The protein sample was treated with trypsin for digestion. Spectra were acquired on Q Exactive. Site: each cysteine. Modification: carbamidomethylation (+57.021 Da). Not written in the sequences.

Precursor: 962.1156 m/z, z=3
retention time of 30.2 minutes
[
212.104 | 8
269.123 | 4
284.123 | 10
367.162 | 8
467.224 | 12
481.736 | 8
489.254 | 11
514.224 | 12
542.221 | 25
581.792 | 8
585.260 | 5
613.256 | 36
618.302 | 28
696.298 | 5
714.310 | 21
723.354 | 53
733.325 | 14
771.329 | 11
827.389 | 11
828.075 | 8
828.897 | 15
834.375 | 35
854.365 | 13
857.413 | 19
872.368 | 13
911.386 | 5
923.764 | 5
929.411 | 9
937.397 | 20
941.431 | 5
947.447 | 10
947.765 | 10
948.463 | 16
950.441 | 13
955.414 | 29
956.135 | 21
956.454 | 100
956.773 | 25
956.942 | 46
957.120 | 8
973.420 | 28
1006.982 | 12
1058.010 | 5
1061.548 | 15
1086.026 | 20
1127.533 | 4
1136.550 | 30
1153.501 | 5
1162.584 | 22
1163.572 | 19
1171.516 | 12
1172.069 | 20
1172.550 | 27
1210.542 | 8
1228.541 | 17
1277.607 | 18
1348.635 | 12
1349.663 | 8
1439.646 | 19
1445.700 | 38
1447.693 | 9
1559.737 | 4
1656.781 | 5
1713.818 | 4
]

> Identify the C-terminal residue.
The residue is arginine (R).

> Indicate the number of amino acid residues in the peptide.
Length: 27 residues.

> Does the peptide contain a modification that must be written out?
No reportable modification.

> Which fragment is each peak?
* 212.10 = int(PN)
* 269.12 = int(GPN)
* 284.12 = int(PAD)
* 367.16 = y5++
* 467.22 = int(PTGPN)
* 481.74 = y7++
* 489.25 = y3
* 514.22 = a5
* 542.22 = b5
* 581.79 = y9++
* 585.26 = a6
* 613.26 = b6
* 618.30 = y4
* 696.30 = b7-H2O
* 714.31 = b7
* 723.35 = y12++
* 733.33 = y5
* 771.33 = b8
* 828.90 = y14++
* 834.38 = y6
* 854.37 = b9-H2O
* 857.41 = y15++
* 872.37 = b9
* 947.45 = y17-H2O++
* 955.41 = b10-H2O
* 956.45 = y17++
* 973.42 = b10
* 1006.98 = y18++
* 1061.55 = y8
* 1086.03 = y20++
* 1127.53 = y21-H2O++
* 1136.55 = y21++
* 1153.50 = b12-H2O
* 1162.58 = y9
* 1163.57 = y22-NH3++
* 1171.52 = b12
* 1172.07 = y22++
* 1210.54 = b13-H2O
* 1228.54 = b13
* 1277.61 = y10
* 1348.64 = y11
* 1439.65 = b15
* 1445.70 = y12
* 1559.74 = y13
* 1656.78 = y14
* 1713.82 = y15

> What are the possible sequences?
TTSDHATGTTPTGPNPADTVKTDEQWR
P(correct): 99%

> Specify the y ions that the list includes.
y3, y4, y5, y6, y7, y8, y9, y10, y11, y12, y13, y14, y15, y17, y18, y20, y21 and y22.

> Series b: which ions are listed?
b5, b6, b7, b8, b9, b10, b12, b13 and b15.

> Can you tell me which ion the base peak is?
At m/z 956.454 the ion is y17++, which denotes the last 17 residues (PTGPNPADTVKTDEQWR), charge 2+.